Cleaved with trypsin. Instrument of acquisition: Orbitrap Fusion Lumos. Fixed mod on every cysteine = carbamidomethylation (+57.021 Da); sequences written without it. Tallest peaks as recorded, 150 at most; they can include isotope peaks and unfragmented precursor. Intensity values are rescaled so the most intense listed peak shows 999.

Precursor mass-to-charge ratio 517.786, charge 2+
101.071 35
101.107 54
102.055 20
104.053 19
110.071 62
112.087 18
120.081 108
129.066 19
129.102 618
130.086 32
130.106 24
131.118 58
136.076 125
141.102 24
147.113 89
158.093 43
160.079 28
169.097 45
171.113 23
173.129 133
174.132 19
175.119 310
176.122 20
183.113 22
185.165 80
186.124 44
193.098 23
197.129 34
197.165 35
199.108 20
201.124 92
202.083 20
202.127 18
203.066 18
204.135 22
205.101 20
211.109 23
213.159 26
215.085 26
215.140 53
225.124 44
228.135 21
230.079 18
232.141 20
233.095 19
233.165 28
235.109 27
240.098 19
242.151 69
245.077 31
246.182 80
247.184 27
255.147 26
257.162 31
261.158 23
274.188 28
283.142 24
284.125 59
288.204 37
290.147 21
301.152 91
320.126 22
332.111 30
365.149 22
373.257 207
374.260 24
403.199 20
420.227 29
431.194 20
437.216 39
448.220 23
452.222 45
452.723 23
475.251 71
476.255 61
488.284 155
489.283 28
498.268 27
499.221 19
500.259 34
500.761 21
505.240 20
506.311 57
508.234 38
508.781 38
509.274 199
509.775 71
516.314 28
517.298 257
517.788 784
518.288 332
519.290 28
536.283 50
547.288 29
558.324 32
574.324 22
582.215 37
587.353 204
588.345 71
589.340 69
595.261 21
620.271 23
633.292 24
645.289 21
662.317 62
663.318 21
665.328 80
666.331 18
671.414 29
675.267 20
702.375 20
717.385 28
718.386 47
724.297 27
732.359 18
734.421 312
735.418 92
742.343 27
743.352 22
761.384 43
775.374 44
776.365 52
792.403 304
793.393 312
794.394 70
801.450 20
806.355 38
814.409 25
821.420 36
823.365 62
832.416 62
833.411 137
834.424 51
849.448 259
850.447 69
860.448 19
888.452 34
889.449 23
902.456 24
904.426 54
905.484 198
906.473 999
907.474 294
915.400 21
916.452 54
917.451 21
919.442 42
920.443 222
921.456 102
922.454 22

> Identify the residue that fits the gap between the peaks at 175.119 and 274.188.
With a residue mass of 99.068, valine (V) matches the gap of 99.069.

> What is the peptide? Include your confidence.
KGN(+0.98)FVN(+0.98)VVR (prob. 99%)

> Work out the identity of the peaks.
* 101.11 = a(1)
* 112.09 = R-NH3 immonium
* 120.08 = F immonium
* 158.09 = y(1)-NH3
* 169.10 = b(2)-NH3
* 175.12 = y(1)
* 176.12 = y(1) M+1
* 186.12 = b(2)
* 257.16 = y(2)-NH3
* 274.19 = y(2)
* 283.14 = b(3)-H2O
* 284.13 = b(3)-NH3
* 301.15 = b(3)
* 320.13 = int GN(+0.98)F
* 373.26 = y(3)
* 374.26 = y(3) M+1
* 420.23 = a(4)
* 431.19 = b(4)-NH3
* 448.22 = b(4)
* 488.28 = y(4)
* 489.28 = y(4) M+1
* 508.78 = p-H2O^2
* 509.27 = p-NH3^2
* 509.78 = p-NH3^2 M+1
* 517.79 = p^2
* 518.29 = p^2 M+1
* 519.29 = a(5)
* 547.29 = b(5)
* 587.35 = y(5)
* 645.29 = b(6)-NH3
* 662.32 = b(6)
* 663.32 = b(6) M+1
* 734.42 = y(6)
* 735.42 = y(6) M+1
* 761.38 = b(7)
* 832.42 = y(7)-NH3
* 849.45 = y(7)
* 850.45 = y(7) M+1
* 860.45 = b(8)
* 906.47 = y(8)
* 907.47 = y(8) M+1

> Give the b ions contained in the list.
b2, b3, b4, b5, b6, b7 and b8.

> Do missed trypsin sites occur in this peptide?
After K1; 1 in total.